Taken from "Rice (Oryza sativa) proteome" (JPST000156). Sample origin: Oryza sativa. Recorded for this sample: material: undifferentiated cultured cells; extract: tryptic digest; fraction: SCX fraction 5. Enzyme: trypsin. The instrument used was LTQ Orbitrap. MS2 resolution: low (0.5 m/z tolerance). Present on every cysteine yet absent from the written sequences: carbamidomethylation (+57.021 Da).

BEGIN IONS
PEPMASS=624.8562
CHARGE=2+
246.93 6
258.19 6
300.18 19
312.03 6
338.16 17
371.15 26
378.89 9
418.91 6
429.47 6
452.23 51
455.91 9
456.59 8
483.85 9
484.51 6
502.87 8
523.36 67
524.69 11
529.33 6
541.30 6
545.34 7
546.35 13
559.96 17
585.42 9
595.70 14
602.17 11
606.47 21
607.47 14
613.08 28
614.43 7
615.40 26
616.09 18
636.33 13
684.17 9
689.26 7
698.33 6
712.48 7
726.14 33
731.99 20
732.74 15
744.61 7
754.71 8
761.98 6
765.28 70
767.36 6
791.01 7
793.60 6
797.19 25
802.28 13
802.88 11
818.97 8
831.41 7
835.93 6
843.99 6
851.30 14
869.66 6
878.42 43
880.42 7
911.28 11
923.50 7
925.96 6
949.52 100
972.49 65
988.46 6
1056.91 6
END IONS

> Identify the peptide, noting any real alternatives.
LWALEIANYR
Estimated probability: 99%
Could also be: none close

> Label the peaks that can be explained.
b2 300.18; y2 338.16; b3 371.15; y3 452.23; y4 523.36; p-H2O 2+ 616.09; y5 636.33; y6 765.28; y7 878.42; y8 949.52

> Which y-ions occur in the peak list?
y2, y3, y4, y5, y6, y7 and y8.

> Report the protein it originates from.
Peroxisomal fatty acid beta-oxidation multifunctional protein (MFP, Q8W1L6), residues 196 to 205; it is shared, with other genes numbering 1.